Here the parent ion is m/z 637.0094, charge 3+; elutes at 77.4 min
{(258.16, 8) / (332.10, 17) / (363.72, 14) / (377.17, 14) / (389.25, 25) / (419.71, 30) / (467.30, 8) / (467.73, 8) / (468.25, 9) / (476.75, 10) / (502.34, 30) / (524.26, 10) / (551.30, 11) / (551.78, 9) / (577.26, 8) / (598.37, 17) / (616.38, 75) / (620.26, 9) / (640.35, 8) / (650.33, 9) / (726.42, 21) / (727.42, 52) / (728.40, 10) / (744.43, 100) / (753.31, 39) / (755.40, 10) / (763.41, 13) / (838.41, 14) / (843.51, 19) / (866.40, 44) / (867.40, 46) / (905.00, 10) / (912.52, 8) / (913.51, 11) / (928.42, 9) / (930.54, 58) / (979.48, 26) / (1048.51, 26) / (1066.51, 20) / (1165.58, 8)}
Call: TDDLGHNLLSVQNLLTR - confident
Mods: none
Calculated mass: 1908.0065 Da
Error: -0.1 ppm
Intensity explained: 78%
Bond coverage: 9 of 16
Neutral mass: 1908.006 Da
Residues whose order the peaks leave open: T1-D3, L4-N7, L15-R17
Peak annotations:
mz,ion
258.16,y(2)-H2O
332.10,b(3)
363.72,y(6)-H2O^2+
377.17,b(7)^2+
389.25,y(3)
502.34,y(4)
598.37,y(5)-H2O
616.38,y(5)
726.42,y(6)-H2O
727.42,y(6)-NH3
744.43,y(6)
753.31,b(7)
843.51,y(7)
866.40,b(8)
867.40,b(8) isotope
912.52,y(8)-H2O
913.51,y(8)-NH3
930.54,y(8)
979.48,b(9)
1048.51,b(10)-H2O
1066.51,b(10)
1165.58,b(11)

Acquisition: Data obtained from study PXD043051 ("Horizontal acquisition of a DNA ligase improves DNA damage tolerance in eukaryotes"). This one is from Adineta vaga. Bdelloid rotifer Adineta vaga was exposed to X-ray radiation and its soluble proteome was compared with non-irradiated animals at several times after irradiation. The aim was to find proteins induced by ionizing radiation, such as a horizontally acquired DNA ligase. Experimental condition: material: whole animal soluble protein extract. The proteins had been digested by trypsin. What were the spectra measured on? timsTOF Pro.